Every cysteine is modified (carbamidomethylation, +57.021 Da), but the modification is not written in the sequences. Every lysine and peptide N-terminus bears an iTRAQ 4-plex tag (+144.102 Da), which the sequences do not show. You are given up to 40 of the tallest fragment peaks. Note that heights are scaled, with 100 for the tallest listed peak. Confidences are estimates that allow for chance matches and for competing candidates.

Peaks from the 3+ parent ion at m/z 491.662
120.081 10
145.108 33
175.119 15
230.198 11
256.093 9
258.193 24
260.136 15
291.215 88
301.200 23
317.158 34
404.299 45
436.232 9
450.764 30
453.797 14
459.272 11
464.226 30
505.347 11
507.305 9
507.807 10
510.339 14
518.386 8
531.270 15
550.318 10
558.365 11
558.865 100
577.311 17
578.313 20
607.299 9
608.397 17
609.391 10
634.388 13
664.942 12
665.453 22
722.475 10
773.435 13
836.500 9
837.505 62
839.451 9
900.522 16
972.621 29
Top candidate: LVPLKETIK, probability 0.99
PTMs: only the fixed ones
Monoisotopic mass: 1471.9703 Da
Explained intensity: 43%
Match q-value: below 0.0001
Source protein: ATP synthase F(1) complex catalytic subunit beta, mitochondrial (Atp5f1b, P56480)
Residues: 481-489
Organism: Mus musculus
Measured neutral mass: 1471.964 Da
Residues whose order the peaks leave open: none
Peaks accounted for: 145.108 [tag ion] | 230.198 [a_1] | 258.193 [b_1] | 291.215 [y_1] | 404.299 [y_2] | 453.797 [y_5++] | 505.347 [y_3] | 510.339 [y_6++] | 558.865 [y_7++] | 608.397 [y_8++] | 634.388 [y_4]

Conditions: Origin (species): Mus musculus. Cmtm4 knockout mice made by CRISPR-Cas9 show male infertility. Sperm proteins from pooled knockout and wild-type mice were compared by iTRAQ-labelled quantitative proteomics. The sample: material: sperm; itraq mix: Cmtm4 knockout and wild type. The protease here was trypsin. Note that the instrument was Q Exactive.